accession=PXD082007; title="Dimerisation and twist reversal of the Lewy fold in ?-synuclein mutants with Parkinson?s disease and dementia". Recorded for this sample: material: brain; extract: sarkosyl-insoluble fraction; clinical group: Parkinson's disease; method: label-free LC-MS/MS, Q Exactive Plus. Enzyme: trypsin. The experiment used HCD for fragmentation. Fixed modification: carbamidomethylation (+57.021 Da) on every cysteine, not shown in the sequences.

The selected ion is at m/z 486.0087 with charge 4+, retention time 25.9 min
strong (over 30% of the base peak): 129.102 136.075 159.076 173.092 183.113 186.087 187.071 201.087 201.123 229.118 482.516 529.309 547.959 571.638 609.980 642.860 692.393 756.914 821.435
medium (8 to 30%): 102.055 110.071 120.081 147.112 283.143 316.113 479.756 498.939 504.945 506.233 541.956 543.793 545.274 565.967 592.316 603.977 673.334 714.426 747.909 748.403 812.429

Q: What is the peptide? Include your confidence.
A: LDAEEVARGQGTGKPREK
Certainty: almost certain

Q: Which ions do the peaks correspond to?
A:
m/z 147.112: y1
m/z 529.309: y4
m/z 714.426: y6
m/z 642.860: y12++
m/z 692.393: y13++
m/z 756.914: y14++
m/z 504.945: y14+++
m/z 821.435: y15++
m/z 547.959: y15+++
m/z 571.638: y16+++
m/z 609.980: y17+++
m/z 229.118: b2
m/z 129.102: y1-H2O
m/z 747.909: y14-H2O++
m/z 748.403: y14-NH3++
m/z 812.429: y15-H2O++
m/z 201.123: a2
m/z 159.076: int(GT)
m/z 173.092: int(AE-CO)
m/z 186.087: int(GQ)
m/z 187.071: int(DA)
m/z 201.087: int(AE)
m/z 316.113: int(DAE)
m/z 102.055: imm. E

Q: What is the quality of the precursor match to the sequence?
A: Calculated m/z 486.0092 implies an error of -1.0 ppm.